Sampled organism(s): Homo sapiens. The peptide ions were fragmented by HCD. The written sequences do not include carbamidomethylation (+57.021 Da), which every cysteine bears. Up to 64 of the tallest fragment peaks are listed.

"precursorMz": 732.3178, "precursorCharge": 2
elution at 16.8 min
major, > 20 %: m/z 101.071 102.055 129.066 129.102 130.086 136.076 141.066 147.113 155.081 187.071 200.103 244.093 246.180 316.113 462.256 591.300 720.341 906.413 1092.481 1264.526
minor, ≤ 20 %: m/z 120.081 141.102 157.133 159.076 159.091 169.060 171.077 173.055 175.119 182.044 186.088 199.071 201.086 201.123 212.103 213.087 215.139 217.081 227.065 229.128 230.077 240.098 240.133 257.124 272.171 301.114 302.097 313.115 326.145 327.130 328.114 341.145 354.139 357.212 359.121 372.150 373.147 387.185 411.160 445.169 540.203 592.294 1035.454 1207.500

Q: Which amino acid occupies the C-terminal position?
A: Lysine, i.e. K.

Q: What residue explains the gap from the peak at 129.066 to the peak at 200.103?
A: A difference of 71.037 is observed; it matches alanine (A), residue mass 71.037.

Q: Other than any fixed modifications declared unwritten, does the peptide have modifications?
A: Nope.

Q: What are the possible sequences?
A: AGAGDGEWEESEVK, 99%

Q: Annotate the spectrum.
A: [(147.113, "y1"), (246.180, "y2"), (462.256, "y4"), (591.300, "y5"), (720.341, "y6"), (906.413, "y7"), (1035.454, "y8"), (1092.481, "y9"), (1207.500, "y10"), (1264.526, "y11"), (129.066, "b2"), (200.103, "b3"), (257.124, "b4"), (372.150, "b5"), (129.102, "y1-H2O"), (130.086, "y1-NH3"), (357.212, "y3-H2O"), (354.139, "b5-H2O"), (411.160, "b6-H2O"), (540.203, "b7-H2O"), (101.071, "a2"), (229.128, "a4"), (159.076, "GE-CO internal"), (169.060, "GE-H2O internal"), (173.055, "GD internal"), (186.088, "GAG internal"), (187.071, "GE internal"), (199.071, "ES-H2O internal"), (217.081, "ES internal"), (230.077, "GDG internal"), (244.093, "AGD internal"), (301.114, "GAGD internal"), (302.097, "DGE internal"), (359.121, "GDGE internal"), (373.147, "GEW internal"), (445.169, "EWE internal"), (102.055, "immonium E"), (159.091, "immonium W")]

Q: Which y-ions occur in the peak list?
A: y1, y2, y4, y5, y6, y7, y8, y9, y10 and y11.

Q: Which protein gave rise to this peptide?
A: Neuroblast differentiation-associated protein AHNAK (AHNAK, Q09666), residues 5693 to 5706.

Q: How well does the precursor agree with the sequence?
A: The m/z should be 732.3179 in theory, so the error is -0.1 ppm.

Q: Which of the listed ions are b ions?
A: b2, b3, b4 and b5.